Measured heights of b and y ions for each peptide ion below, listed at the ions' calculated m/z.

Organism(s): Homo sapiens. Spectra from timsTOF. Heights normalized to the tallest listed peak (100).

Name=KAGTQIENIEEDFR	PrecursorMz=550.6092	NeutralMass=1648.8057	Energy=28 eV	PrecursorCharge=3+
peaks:
[257.161 53] b3
[300.179 44] b6^2
[322.187 50] y2
[364.701 58] b7^2
[404.695 67] y6^2
[421.722 73] b8^2
[437.214 51] y3
[478.264 66] b9^2
[486.267 41] b5
[566.257 100] y4
[599.351 69] b6
[695.299 57] y5
[697.333 28] y11^2
[728.394 33] b7
[761.363 53] y13^2
[808.384 52] y6
[842.437 75] b8
[922.427 44] y7
[955.521 30] b9
[1051.469 62] y8
[1084.563 29] b10

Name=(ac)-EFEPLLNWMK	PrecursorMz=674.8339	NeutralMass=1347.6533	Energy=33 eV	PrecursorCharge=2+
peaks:
[278.153 28] y2
[319.129 41] b2
[448.171 40] b3
[464.233 12] y3
[578.276 20] y4
[658.308 11] b5
[691.360 25] y5
[804.444 36] y6
[901.496 100] y7
[1030.539 7] y8
[1071.515 10] b8

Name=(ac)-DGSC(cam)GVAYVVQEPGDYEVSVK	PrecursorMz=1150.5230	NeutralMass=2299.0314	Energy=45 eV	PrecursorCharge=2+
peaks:
[333.213 59] y3
[432.282 52] y4
[462.129 80] b4
[519.150 29] b5
[618.219 26] b6
[689.256 64] b7
[852.319 100] b8
[896.436 38] y8
[951.388 50] b9
[993.489 43] y9
[1050.456 43] b10
[1122.531 27] y10
[1250.590 33] y11
[1307.557 45] b12
[1349.658 33] y12
[1448.727 48] y13

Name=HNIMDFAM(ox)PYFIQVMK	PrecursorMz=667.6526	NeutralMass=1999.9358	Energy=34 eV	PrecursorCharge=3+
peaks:
[365.193 21] b3
[377.222 28] y3
[379.668 40] b6^2
[415.187 21] b7^2
[496.234 32] b4
[505.280 23] y4
[513.278 100] y8^2
[611.261 59] b5
[618.364 54] y5
[692.297 9] b11^2
[753.362 50] y12^2
[758.329 55] b6
[765.433 57] y6
[829.366 29] b7
[862.402 46] b14^2
[928.496 16] y7
[976.402 30] b8
[1025.549 15] y8

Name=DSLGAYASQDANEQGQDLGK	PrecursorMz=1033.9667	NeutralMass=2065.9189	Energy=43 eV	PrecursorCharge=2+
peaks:
[317.218 48] y3
[444.209 59] b5
[607.272 52] b6
[617.325 37] y6
[678.309 66] b7
[1059.506 43] y10
[1079.464 57] b11
[1389.624 35] y13
[1450.608 100] b14
[1460.661 66] y14

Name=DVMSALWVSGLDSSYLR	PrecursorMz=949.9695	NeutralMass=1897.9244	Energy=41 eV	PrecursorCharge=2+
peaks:
[346.143 41] b3
[433.175 32] b4
[451.266 83] y3
[504.212 75] b5
[617.296 53] b6
[625.330 46] y5
[740.357 69] y6
[803.376 40] b7
[853.441 51] y7
[902.444 27] b8
[910.463 100] y8
[997.495 50] y9
[1096.563 63] y10
[1282.643 26] y11
[1395.727 24] y12

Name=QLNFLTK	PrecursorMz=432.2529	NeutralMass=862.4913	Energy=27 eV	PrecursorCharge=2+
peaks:
[248.160 59] y2
[356.193 69] b3
[361.245 35] y3
[503.261 52] b4
[508.313 82] y4
[622.356 100] y5
[717.393 38] b6
[735.440 35] y6

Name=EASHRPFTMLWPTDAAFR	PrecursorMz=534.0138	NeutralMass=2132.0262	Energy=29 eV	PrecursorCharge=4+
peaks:
[288.119 54] b3
[322.187 20] y2
[389.198 50] y7^2
[393.224 22] y3
[463.728 100] b8^2
[464.262 55] y4
[529.248 49] b9^2
[579.289 98] y5
[581.279 19] b5
[585.790 50] b10^2
[678.830 55] b11^2
[680.336 46] y6
[777.389 44] y7
[926.448 72] b8
[1057.488 53] b9
[1170.572 12] b10
[1356.652 14] b11

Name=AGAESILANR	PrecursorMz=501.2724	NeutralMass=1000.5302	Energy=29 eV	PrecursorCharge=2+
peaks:
[289.162 9] y2
[329.146 12] b4
[360.199 22] y3
[416.178 7] b5
[473.283 39] y4
[529.262 4] b6
[586.367 6] y5
[642.346 15] b7
[673.399 100] y6
[713.383 7] b8
[802.442 14] y7
[873.479 9] y8
[930.500 7] y9

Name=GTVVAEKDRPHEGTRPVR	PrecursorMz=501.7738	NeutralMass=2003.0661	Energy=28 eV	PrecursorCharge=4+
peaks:
[343.209 70] y6^2
[371.240 45] y3
[524.786 48] y9^2
[557.293 32] b6
[595.817 56] b11^2
[602.837 95] y10^2
[660.339 33] b12^2
[660.350 69] y11^2
[685.388 70] b7
[688.849 50] b13^2
[814.453 42] y7
[824.437 100] y14^2

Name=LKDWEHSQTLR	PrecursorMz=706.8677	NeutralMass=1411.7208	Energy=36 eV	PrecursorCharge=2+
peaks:
[242.186 39] b2
[288.203 64] y2
[357.213 80] b3
[517.309 61] y4
[543.293 76] b4
[604.341 68] y5
[672.335 100] b5
[741.400 85] y6
[809.394 53] b6
[870.443 79] y7
[1056.522 78] y8
[1125.532 77] b9
[1171.549 39] y9
[1238.616 24] b10